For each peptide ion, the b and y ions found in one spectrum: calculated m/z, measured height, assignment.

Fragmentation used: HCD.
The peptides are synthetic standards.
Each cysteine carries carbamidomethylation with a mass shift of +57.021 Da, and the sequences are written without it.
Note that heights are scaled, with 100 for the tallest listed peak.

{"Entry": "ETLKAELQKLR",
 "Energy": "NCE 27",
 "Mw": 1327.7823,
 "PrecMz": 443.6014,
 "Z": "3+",
 "mz": [175.119, 208.653, 231.098, 272.682, 288.203, 329.224, 393.745, 416.298, 429.264, 493.311, 543.314, 544.357, 549.853, 577.843, 600.377, 657.441, 672.356, 785.440, 786.483, 857.520, 913.499, 985.615],
 "intensity": [21, 6, 13, 10, 47, 54, 9, 99, 72, 100, 3, 61, 83, 3, 30, 14, 16, 7, 8, 21, 3, 3],
 "ann": ["y1", "y3(2+)", "b2", "y4(2+)", "y2", "y5(2+)", "y6(2+)", "y3", "y7(2+)", "y8(2+)", "b5", "y4", "y9(2+)", "b10(2+)", "y10(2+)", "y5", "b6", "b7", "y6", "y7", "b8", "y8"]}

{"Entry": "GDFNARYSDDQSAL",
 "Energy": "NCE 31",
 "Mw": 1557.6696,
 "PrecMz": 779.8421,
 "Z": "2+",
 "mz": [132.102, 173.056, 203.139, 290.171, 320.124, 418.230, 505.204, 513.717, 571.231, 635.260, 648.284, 661.305, 678.776, 824.369, 911.401, 1026.427, 1054.480, 1125.517, 1141.454, 1269.513, 1356.545],
 "intensity": [45, 8, 59, 16, 9, 9, 10, 7, 17, 21, 12, 45, 42, 24, 22, 44, 8, 6, 100, 60, 30],
 "ann": ["y1", "b2", "y2", "y3", "b3", "y4", "b5", "b9(2+)", "b10(2+)", "b11(2+)", "y6", "b6", "b12(2+)", "b7", "b8", "b9", "y9", "y10", "b10", "b11", "b12"]}

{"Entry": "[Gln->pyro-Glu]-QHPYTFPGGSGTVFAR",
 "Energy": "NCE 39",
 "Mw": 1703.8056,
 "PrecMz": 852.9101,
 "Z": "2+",
 "mz": [175.119, 246.156, 249.098, 346.151, 393.224, 474.749, 492.293, 509.214, 610.262, 650.362, 737.394, 757.330, 794.416, 851.437, 948.490, 1095.558, 1196.606, 1359.669, 1456.722],
 "intensity": [21, 5, 94, 23, 6, 6, 3, 15, 5, 4, 3, 1, 5, 13, 100, 22, 19, 6, 7],
 "ann": ["y1", "y2", "b2", "b3", "y3", "y10(2+)", "y4", "b4", "b5", "y6", "y7", "b6", "y8", "y9", "y10", "y11", "y12", "y13", "y14"]}

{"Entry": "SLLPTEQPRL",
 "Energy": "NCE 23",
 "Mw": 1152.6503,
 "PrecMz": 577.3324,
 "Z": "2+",
 "mz": [201.123, 314.207, 385.256, 420.732, 477.274, 513.314, 642.357, 743.405, 769.409, 840.457, 953.541],
 "intensity": [38, 22, 3, 93, 37, 2, 3, 4, 1, 100, 9],
 "ann": ["b2", "b3", "y3", "y7(2+)", "y8(2+)", "y4", "y5", "y6", "b7", "y7", "y8"]}

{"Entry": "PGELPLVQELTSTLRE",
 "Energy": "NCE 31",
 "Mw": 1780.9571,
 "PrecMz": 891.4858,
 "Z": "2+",
 "mz": [155.081, 284.124, 304.162, 397.208, 417.246, 494.261, 518.293, 605.325, 607.345, 693.385, 706.373, 819.457, 948.500, 1076.558, 1175.627, 1288.711, 1385.763],
 "intensity": [19, 100, 2, 37, 2, 5, 2, 3, 3, 4, 5, 5, 5, 11, 6, 2, 18],
 "ann": ["b2", "b3", "y2", "b4", "y3", "b5", "y4", "y5", "b6", "y12(2+)", "y6", "y7", "y8", "y9", "y10", "y11", "y12"]}

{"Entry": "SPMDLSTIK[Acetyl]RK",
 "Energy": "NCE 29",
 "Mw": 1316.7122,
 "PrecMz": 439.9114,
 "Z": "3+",
 "mz": [147.113, 185.092, 293.705, 303.214, 344.229, 387.745, 431.159, 444.287, 473.319, 501.801, 544.244, 567.321, 586.404, 615.847, 687.451, 774.483, 887.567, 1002.594, 1133.635],
 "intensity": [7, 18, 4, 5, 6, 20, 5, 36, 23, 60, 4, 100, 13, 23, 15, 24, 6, 7, 1],
 "ann": ["y1", "b2", "y4(2+)", "y2", "y5(2+)", "y6(2+)", "b4", "y7(2+)", "y3", "y8(2+)", "b5", "y9(2+)", "y4", "y10(2+)", "y5", "y6", "y7", "y8", "y9"]}

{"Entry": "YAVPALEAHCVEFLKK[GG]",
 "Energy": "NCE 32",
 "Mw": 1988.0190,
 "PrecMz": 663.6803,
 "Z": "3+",
 "mz": [235.108, 261.156, 334.176, 389.251, 502.335, 587.805, 606.298, 623.324, 649.403, 687.845, 744.393, 778.446, 779.906, 828.432, 877.514, 877.967, 913.485, 1037.545, 1174.604, 1245.641, 1374.683],
 "intensity": [81, 18, 9, 18, 7, 5, 2, 4, 8, 4, 15, 8, 17, 100, 5, 10, 5, 9, 10, 8, 2],
 "ann": ["b2", "y1", "b3", "y2", "y3", "y8(2+)", "b11(2+)", "y9(2+)", "y4", "y10(2+)", "b7", "y5", "y12(2+)", "y13(2+)", "y6", "y14(2+)", "y15(2+)", "y7", "y8", "y9", "y10"]}

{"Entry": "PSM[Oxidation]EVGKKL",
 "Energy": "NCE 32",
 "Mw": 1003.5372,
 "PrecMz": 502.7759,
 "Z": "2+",
 "mz": [132.102, 185.092, 260.197, 332.127, 388.292, 410.733, 437.229, 445.313, 454.250, 461.170, 544.382, 560.238, 617.260, 673.424, 745.355, 820.460, 907.492],
 "intensity": [8, 54, 85, 24, 13, 13, 71, 38, 49, 69, 31, 39, 9, 34, 24, 44, 100],
 "ann": ["y1", "b2", "y2", "b3", "y3", "y7(2+)", "b8(2+)", "y4", "y8(2+)", "b4", "y5", "b5", "b6", "y6", "b7", "y7", "y8"]}

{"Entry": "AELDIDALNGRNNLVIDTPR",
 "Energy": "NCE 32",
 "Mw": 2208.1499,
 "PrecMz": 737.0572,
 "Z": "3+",
 "mz": [175.119, 201.087, 272.172, 314.171, 373.219, 429.198, 488.246, 601.330, 627.849, 684.871, 700.399, 741.413, 776.931, 834.445, 890.987, 948.500, 1005.042],
 "intensity": [6, 86, 9, 9, 56, 28, 6, 23, 16, 32, 15, 24, 58, 100, 52, 78, 53],
 "ann": ["y1", "b2", "y2", "b3", "y3", "b4", "y4", "y5", "y11(2+)", "y12(2+)", "y6", "y13(2+)", "y14(2+)", "y15(2+)", "y16(2+)", "y17(2+)", "y18(2+)"]}

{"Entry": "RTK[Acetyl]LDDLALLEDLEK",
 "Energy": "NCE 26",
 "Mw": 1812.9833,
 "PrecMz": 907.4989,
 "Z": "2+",
 "mz": [147.113, 276.155, 389.239, 478.264, 504.266, 534.806, 591.348, 633.309, 656.373, 771.400, 859.477, 884.484, 955.521, 1043.598, 1068.605, 1158.625, 1181.689, 1310.731, 1425.758, 1538.842, 1667.885],
 "intensity": [53, 24, 53, 15, 24, 53, 13, 23, 37, 56, 17, 16, 62, 24, 86, 22, 57, 38, 100, 52, 53],
 "ann": ["y1", "y2", "y3", "b8(2+)", "y4", "b9(2+)", "b10(2+)", "y5", "b5", "b6", "y7", "b7", "b8", "y9", "b9", "y10", "b10", "b11", "b12", "b13", "b14"]}

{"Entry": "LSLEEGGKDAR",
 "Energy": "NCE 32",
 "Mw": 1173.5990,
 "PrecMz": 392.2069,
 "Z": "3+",
 "mz": [175.119, 201.123, 246.156, 273.653, 302.164, 361.183, 366.685, 431.207, 487.749, 489.278, 531.265, 546.299, 603.321, 732.363, 861.406],
 "intensity": [10, 46, 100, 4, 13, 16, 10, 24, 13, 4, 17, 9, 61, 65, 57],
 "ann": ["y1", "b2", "y2", "y5(2+)", "y6(2+)", "y3", "y7(2+)", "y8(2+)", "y9(2+)", "y4", "y10(2+)", "y5", "y6", "y7", "y8"]}

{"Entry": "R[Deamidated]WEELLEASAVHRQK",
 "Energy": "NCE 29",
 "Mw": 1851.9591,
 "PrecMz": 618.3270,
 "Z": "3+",
 "mz": [284.669, 344.172, 431.272, 448.757, 513.278, 568.331, 569.820, 626.362, 667.400, 690.883, 738.437, 755.405, 825.469, 848.444, 853.934, 896.506, 1025.549, 1138.633],
 "intensity": [2, 2, 4, 7, 11, 8, 26, 23, 4, 43, 4, 100, 6, 15, 2, 6, 4, 1],
 "ann": ["y4(2+)", "b2", "y3", "y8(2+)", "y9(2+)", "y4", "y10(2+)", "y11(2+)", "y5", "y12(2+)", "y6", "y13(2+)", "y7", "y14(2+)", "b14(2+)", "y8", "y9", "y10"]}

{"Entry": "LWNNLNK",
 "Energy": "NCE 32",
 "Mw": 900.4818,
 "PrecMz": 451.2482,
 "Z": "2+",
 "mz": [147.113, 261.156, 300.171, 374.240, 394.706, 414.214, 488.283, 528.257, 602.326, 641.341, 755.383, 788.405],
 "intensity": [28, 40, 23, 19, 2, 5, 18, 7, 100, 5, 3, 60],
 "ann": ["y1", "y2", "b2", "y3", "y6(2+)", "b3", "y4", "b4", "y5", "b5", "b6", "y6"]}